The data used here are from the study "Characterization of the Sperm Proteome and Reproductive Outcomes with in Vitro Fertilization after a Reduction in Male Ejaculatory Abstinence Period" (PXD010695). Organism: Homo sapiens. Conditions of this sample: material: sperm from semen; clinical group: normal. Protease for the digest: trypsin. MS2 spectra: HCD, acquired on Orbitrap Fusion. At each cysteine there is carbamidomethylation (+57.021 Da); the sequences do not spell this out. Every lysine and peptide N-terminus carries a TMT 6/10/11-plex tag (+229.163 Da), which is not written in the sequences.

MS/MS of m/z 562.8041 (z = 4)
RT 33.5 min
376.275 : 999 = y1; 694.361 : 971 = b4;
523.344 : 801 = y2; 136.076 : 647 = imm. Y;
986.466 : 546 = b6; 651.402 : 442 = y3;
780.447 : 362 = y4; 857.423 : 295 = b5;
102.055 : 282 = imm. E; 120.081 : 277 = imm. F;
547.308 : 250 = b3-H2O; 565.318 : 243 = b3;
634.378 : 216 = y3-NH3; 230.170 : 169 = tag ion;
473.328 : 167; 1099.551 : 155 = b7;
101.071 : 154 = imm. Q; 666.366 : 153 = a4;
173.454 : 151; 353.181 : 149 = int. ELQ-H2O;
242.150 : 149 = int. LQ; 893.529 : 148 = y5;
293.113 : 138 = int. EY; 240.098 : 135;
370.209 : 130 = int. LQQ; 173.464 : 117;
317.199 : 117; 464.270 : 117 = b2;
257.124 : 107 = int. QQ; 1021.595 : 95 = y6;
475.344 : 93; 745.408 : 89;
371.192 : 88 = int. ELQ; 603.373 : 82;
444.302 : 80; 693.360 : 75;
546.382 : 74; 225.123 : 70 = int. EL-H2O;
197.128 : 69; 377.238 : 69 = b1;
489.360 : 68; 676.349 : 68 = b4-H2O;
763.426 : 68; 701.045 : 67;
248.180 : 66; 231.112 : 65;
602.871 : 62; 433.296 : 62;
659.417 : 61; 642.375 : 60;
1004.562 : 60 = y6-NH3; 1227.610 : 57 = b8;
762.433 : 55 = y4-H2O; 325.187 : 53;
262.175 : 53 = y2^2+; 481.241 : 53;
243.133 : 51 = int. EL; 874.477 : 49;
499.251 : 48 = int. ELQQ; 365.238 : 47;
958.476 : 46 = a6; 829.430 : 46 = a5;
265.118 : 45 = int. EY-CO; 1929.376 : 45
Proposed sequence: FSTEYELQQLEQFK
Confidence in the match: 0.99
Competing matches: n/a
Molecular formula: C98[13C]8H160N20[15N]2O31
Theoretical neutral mass: 2247.1829 Da
Mass error: +2.0 ppm
Matched intensity: 81%
Measured neutral mass: 2247.187 Da
Residues whose order the peaks leave open: none